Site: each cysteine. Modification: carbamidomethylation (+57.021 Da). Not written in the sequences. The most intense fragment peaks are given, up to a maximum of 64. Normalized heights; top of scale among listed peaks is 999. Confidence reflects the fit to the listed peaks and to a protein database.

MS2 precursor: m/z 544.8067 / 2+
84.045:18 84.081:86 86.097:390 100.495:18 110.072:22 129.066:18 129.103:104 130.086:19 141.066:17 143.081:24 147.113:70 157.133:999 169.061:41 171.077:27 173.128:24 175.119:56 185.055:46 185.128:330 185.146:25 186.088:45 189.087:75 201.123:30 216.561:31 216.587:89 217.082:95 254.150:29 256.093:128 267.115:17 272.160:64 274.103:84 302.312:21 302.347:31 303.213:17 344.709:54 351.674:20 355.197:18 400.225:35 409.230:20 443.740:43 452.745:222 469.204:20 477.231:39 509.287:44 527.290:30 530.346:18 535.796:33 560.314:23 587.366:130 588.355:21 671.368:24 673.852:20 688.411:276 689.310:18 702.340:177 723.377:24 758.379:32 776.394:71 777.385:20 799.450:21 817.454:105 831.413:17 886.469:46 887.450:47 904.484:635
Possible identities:
- AISETGNLRK (prob. 99%)
Mods: none | Chemical formula: C45H81N15O16 | Theoretical neutral mass: 1087.5986 Da | Intensity explained: 76% | Residues the ladder does not order: N7-L8
Ions assigned: 147.113 (y1 +K); 303.213 (y2 +R); 530.346 (y4 +NL); 587.366 (y5 +G); 688.411 (y6 +T); 344.709 (y6++); 817.454 (y7 +E); 409.230 (y7++); 904.484 (y8 +S); 452.745 (y8++); 509.287 (y9++ +I); 185.128 (b2 +AI); 272.160 (b3 +S); 129.103 (y1-H2O); 130.086 (y1-NH3); 799.450 (y7-H2O); 400.225 (y7-H2O++); 886.469 (y8-H2O); 887.450 (y8-NH3); 443.740 (y8-H2O++); 254.150 (b3-H2O); 157.133 (a2); 535.796 (p-H2O++); 173.128 (int IS-CO); 189.087 (int SE-CO); 201.123 (int IS); 217.082 (int SE); 84.045 (E-H2O immonium); 84.081 (K-NH3 immonium); 86.097 (L/I immonium)

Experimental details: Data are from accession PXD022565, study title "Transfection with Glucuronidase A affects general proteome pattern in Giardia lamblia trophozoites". Organism of origin: Giardia duodenalis assemblage B. Sample details: strain: WBC6; material: trophozoites; genotype: wild type (untransfected); medium: modified TYI-S-33. Proteins were cut into peptides with trypsin. Instrument and fragmentation method: Q Exactive HF, HCD.